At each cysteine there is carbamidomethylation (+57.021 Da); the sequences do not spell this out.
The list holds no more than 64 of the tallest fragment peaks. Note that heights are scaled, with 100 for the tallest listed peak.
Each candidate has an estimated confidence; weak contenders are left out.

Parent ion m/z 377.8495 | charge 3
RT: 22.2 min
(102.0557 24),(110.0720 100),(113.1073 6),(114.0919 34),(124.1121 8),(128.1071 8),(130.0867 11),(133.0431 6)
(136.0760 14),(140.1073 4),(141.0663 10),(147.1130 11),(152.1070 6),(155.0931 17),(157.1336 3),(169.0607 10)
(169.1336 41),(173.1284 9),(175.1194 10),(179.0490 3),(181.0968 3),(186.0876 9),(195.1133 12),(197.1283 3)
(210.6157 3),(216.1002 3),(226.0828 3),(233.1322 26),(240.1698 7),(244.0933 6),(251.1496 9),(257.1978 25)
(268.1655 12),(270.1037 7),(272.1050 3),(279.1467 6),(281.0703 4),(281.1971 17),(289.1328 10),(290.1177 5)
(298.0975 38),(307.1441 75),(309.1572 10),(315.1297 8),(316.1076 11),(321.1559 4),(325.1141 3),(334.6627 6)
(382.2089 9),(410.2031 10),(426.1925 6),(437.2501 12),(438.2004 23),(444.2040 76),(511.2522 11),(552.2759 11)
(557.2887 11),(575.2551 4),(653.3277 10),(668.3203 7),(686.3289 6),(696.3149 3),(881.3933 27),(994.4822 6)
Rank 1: M(+15.99)IANELHCK (99%)
Monoisotopic mass: 1130.5213 Da | Share of listed intensity explained: 49% | Precursor neutral mass: 1130.527 Da | Order taken from the database: M1-N4
Fragment ions: imm E (102.06), imm H (110.07), y1-NH3+ (130.09), imm C(cam) (133.04), y1+ (147.11), b2-CH4SO+ (197.13), a2+ (233.13), b3-CH4SO+ (268.17), y4++ (279.15), y2-H2O+ (289.13), y2-NH3+ (290.12), y2+ (307.14), internal-ANE (315.13), y5-H2O++ (334.66), b4-CH4SO+ (382.21), y3-H2O+ (426.19), y3+ (444.20), b5-CH4SO+ (511.25), y4+ (557.29), b5+ (575.26), y5-H2O+ (668.32), y5+ (686.33)

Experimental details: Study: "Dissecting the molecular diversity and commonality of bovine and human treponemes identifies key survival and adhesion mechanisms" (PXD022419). Recorded for this sample: material: cell pellet. The digestion used trypsin. For these measurements the instrument was Q Exactive.